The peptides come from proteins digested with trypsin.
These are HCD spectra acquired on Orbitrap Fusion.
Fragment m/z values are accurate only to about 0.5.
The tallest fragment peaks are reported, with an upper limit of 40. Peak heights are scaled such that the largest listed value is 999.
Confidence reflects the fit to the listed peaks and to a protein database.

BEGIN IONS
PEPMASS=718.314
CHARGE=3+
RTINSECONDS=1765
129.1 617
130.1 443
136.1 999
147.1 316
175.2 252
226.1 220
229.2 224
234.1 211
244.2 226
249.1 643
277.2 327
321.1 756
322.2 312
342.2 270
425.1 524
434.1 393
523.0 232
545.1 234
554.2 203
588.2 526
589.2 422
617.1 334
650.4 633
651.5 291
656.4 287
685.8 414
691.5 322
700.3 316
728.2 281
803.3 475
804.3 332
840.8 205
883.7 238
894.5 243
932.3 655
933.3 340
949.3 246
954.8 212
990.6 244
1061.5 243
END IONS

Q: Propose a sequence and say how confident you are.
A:
1. YKNNISENEEESQYCFR, 99%

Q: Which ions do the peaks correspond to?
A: imm Y (136.1), b2^2 (147.1), y1 (175.2), y2 (322.2), y3 (425.1), y4 (588.2), y6 (803.3), y7 (932.3), y7 iso1 (933.3), y8 (1061.5)

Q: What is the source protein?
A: Intracellular hyaluronan-binding protein 4.S (habp4.S, Q6NRY1), residues 300 to 316 (not unique: other genes encoding it, 1).

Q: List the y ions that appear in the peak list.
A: y1, y2, y3, y4, y6, y7 and y8.

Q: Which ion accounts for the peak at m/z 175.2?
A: m/z 175.2 is labelled y1, which refers to the last residue (R), charge 1+.